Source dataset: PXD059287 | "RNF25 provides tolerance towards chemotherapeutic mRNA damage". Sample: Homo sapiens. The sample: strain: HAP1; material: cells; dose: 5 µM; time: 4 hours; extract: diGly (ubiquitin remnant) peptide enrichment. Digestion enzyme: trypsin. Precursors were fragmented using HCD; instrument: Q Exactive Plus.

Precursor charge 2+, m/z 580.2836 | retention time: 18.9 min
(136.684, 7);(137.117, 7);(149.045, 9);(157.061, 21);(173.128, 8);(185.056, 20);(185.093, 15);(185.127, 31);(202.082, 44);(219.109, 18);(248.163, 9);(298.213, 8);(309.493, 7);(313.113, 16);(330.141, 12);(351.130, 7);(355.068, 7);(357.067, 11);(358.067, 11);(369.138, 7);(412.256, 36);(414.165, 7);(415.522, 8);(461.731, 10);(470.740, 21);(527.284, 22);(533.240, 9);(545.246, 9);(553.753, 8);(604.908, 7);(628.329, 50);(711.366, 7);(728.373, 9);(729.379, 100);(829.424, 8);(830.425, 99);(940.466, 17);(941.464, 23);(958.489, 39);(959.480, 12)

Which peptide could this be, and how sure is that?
{"SNQTTTDNLR[+10.0083]": 0.99}

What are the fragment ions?
b2-NH3 (185.056), y1 (185.127), b2 (202.082), y2 (298.213), b3-NH3 (313.113), b3 (330.141), y3 (412.256), b4-NH3 (414.165), y8-H2O++ (470.740), y4 (527.284), y5 (628.329), y6-H2O (711.366), y6 (729.379), y7 (830.425), y8-H2O (940.466), y8-NH3 (941.464), y8 (958.489)

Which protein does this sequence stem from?
CCR4-NOT transcription complex subunit 10 (CNOT10, Q9H9A5), residues 75 to 84.

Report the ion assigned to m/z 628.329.
m/z 628.329 = y5; the last 5 residues (TDNLR), charge 1+.

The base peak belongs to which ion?
Ion: y6. m/z: 729.379. Corresponds to the last 6 residues (TTDNLR), charge 1+.

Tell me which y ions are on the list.
y1, y2, y3, y4, y5, y6, y7 and y8.